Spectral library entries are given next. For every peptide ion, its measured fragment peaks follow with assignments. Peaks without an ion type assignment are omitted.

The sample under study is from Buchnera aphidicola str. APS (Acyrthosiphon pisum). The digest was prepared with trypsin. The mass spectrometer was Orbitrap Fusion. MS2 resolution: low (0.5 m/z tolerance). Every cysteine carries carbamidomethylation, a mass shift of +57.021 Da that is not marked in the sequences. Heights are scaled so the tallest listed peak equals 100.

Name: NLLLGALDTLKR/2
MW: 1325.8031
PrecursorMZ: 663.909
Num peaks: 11
200.11 41 a2
228.19 34 b2
341.25 41 b3
517.41 30 y4
632.61 41 y5
728.44 27 y6-NH3
873.61 84 y8
968.64 27 y9-H2O
986.68 100 y9
987.75 34 y9 iso1
1099.79 56 y10
P(correct): 99%

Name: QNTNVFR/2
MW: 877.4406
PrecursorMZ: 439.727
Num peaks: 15
120.04 40 imm F
158.16 22 y1-NH3
175.07 98 y1
225.12 28 b2-H2O
243.12 15 b2
322.16 78 y2
326.34 13 b3-H2O
327.15 20 b3-NH3
344.32 14 b3
421.31 48 y3
430.97 100 prec-H2O++
535.39 47 y4
636.43 62 y5
637.48 16 y5 iso1
750.55 27 y6
P(correct): 99%

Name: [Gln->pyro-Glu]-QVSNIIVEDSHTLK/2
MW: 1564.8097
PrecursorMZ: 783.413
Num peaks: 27
129.25 19 y1-H2O
147.09 18 y1
183.06 9 a2
211.26 10 b2
260.25 14 y2
270.20 20 a3
298.24 15 b3
361.27 10 y3
384.28 15 a4
394.31 15 b4-H2O
412.21 49 b4
413.23 11 b4 iso1
480.33 31 y4-H2O
497.31 29 a5
525.27 100 b5
526.37 20 b5 iso1
585.43 18 y5
638.36 17 b6
700.58 17 y6
774.72 12 prec-H2O++
829.58 39 y7
830.52 11 y7 iso1
910.51 14 y8-H2O
928.59 79 y8
929.56 24 y8 iso1
1041.63 88 y9
1042.57 29 y9 iso1
P(correct): 99%

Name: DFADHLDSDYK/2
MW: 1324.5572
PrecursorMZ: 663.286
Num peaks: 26
110.26 11 imm H
120.04 17 imm F
129.11 67 y1-H2O
136.11 44 imm Y
147.08 63 y1
235.12 82 a2
263.09 29 b2
310.20 100 y2
512.34 18 y4
558.29 20 a5
568.21 27 b5-H2O
586.26 19 b5
606.00 23 y10++
627.43 20 y5
654.61 12 prec-H2O++
681.30 10 b6-H2O
699.41 31 b6
740.48 26 y6
814.49 18 b7
877.50 24 y7
901.44 12 b8
992.60 10 y8
1016.47 44 b9
1017.45 13 b9 iso1
1063.65 15 y9
1179.55 11 b10
P(correct): 99%

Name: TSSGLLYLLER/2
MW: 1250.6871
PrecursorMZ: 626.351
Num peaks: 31
136.14 6 imm Y
161.07 34 a2
171.10 17 b2-H2O
175.12 24 y1
189.15 19 b2
258.08 16 b3-H2O
287.15 5 y2-NH3
304.17 11 y2
315.21 11 b4-H2O
333.11 7 b4
400.33 7 y3-NH3
417.25 19 y3
428.19 9 b5-H2O
446.23 8 b5
513.33 5 y4-NH3
523.45 12 y9-H2O++
530.37 32 y4
531.32 11 y4 iso1
541.37 6 b6-H2O
559.27 5 b6
617.55 4 prec-H2O++
693.46 100 y5
694.48 17 y5 iso1
806.54 98 y6
807.53 23 y6 iso1
919.57 15 y7
976.69 47 y8
977.69 12 y8 iso1
1063.67 72 y9
1064.66 23 y9 iso1
1150.66 8 y10
P(correct): 99%